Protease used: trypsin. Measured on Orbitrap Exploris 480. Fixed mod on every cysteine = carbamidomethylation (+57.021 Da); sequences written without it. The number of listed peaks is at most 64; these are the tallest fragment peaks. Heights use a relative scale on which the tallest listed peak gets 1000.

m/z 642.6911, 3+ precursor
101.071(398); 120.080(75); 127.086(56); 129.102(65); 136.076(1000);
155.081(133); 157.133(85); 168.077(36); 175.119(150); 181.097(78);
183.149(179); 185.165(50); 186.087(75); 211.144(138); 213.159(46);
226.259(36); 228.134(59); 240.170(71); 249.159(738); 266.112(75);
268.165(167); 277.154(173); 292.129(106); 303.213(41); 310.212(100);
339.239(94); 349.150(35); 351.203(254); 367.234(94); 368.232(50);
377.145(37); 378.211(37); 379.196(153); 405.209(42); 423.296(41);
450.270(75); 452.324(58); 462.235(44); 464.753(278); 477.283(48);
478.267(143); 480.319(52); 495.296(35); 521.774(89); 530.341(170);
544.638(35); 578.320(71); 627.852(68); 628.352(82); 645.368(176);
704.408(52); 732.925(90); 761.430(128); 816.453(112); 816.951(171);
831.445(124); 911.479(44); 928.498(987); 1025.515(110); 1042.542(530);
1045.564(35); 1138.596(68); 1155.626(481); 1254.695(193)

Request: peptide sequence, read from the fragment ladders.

The 3+ precursor at m/z 642.6911 corresponds to a neutral mass of 1925.051 Da.

y series, read from the C-terminus, starting from water plus a proton (19.018):
y1 175.119: +156.101 = R
y2 303.213: +128.094 = K
y4 530.341: +227.128 = a gap that fits A + R, or L/I + N, or Q + V (order open)
y5 645.368: +115.027 = D
y6 831.445: +186.077 = W
y7 928.498: +97.053 = P
y8 1042.542: +114.044 = N
y9 1155.626: +113.084 = L/I
y10 1254.695: +99.069 = V
From the last y ion to the intact peptide (MH+): 671.36 = a stretch that the mass alone does not identify

b series, reading in from the N-terminus, initial value a proton (1.007):
b2 277.154: +276.147 = a gap that fits L/I + Y (order open)
b3 405.209: +128.055 = Q
b4 462.235: +57.026 = G

From b 462.235, y 1254.695 and the neutral mass: 210.14 = a gap that fits L/I + P (order open)

Partial sequence: [gap 276.147]QG[gap 210.14]VLNPWD[gap 227.128]KR. I and L are not distinguished.

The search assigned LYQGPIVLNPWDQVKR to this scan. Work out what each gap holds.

Gap 276.147 -> LY (276.147)
Gap 210.14 -> PI (210.137)
Gap 227.128 -> QV (227.127)
The whole peptide comes to 1925.052 Da, against 1925.051 measured.

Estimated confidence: 99%
Matched peaks: 175.119 y1 | 303.213 y2 | 530.341 y4 | 645.368 y5 | 831.445 y6 | 928.498 y7 | 464.753 y7^2 | 1042.542 y8 | 521.774 y8^2 | 1155.626 y9 | 578.320 y9^2 | 1254.695 y10 | 627.852 y10^2 | 732.925 y12^2 | 761.430 y13^2 | 277.154 b2 | 405.209 b3 | 462.235 b4 | 911.479 y7-NH3 | 1025.515 y8-NH3 | 1138.596 y9-NH3 | 816.453 y14-H2O^2 | 816.951 y14-NH3^2 | 249.159 a2 | 127.086 internal-GP-CO | 155.081 internal-GP | 183.149 internal-PI-CO | 185.165 internal-IV-CO | 186.087 internal-QG | 211.144 internal-PI | 213.159 internal-IV | 228.134 internal-LN | 268.165 internal-GPI | 292.129 internal-YQ | 310.212 internal-PIV | 349.150 internal-YQG | 367.234 internal-GPIV | 423.296 internal-PIVL | 101.071 immonium Q | 136.076 immonium Y | 628.352 y10^2 isotope